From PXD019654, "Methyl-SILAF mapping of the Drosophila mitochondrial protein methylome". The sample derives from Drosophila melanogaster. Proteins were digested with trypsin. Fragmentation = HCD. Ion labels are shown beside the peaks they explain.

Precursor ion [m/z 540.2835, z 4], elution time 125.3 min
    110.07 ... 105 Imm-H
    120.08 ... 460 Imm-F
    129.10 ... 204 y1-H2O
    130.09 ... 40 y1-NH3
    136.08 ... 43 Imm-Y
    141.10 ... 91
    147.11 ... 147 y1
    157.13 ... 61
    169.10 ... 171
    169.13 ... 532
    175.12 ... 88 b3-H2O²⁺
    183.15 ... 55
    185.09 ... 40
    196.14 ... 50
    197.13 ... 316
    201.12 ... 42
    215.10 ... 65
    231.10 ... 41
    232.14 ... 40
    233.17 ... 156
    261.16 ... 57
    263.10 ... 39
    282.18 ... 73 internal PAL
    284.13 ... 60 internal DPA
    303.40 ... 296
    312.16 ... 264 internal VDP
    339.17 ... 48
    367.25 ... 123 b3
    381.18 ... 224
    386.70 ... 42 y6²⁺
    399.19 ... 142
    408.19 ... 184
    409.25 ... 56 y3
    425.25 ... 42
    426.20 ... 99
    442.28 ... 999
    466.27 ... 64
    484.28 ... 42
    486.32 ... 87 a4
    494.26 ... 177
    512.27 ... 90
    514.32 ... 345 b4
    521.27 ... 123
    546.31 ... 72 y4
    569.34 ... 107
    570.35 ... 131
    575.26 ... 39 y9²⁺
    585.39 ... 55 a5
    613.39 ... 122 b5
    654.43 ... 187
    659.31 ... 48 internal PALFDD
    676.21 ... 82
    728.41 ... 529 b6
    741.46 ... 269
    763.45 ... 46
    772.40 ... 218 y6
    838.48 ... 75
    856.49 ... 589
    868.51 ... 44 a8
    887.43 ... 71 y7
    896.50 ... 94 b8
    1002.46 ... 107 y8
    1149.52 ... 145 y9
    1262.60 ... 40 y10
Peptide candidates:
  RPLFVDPALFDDPEHYVK | 99%
Modified residues: none
Chemical formula: C102H148N24O28
Mass error: +7.1 ppm
Explained intensity: 39%
Cleavages seen: 12 of 17
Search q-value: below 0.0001
Source protein: Transmembrane protein 70 homolog, mitochondrial (Tmem70, Q95SS8)
Protein positions: 191-208
Precursor neutral mass: 2157.105 Da